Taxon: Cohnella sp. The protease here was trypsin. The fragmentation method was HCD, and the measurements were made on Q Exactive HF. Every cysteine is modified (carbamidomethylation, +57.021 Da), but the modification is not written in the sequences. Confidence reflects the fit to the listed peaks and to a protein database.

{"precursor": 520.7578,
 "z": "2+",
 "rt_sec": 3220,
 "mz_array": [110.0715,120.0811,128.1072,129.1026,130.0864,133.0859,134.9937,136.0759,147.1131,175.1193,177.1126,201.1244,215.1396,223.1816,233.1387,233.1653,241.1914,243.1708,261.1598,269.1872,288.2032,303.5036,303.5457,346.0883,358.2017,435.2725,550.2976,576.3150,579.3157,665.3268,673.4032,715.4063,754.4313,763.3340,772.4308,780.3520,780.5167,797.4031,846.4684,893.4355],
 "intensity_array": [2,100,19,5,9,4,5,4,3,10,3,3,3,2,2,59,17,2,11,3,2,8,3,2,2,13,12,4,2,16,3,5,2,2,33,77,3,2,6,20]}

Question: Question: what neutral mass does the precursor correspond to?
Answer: M = (m/z − 1.00728) × 2 = 1039.501 Da.

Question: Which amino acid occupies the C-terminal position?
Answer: Residue: arginine (R).

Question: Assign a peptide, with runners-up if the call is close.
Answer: FLDDDFLR (99%)

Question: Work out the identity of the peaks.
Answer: imm(F) at 120.08; y1 at 175.12; a2 at 233.17; b2 at 261.16; y2 at 288.20; internal-DDD at 346.09; y3 at 435.27; y4 at 550.30; y5 at 665.33; y6 at 780.35; y7 at 893.44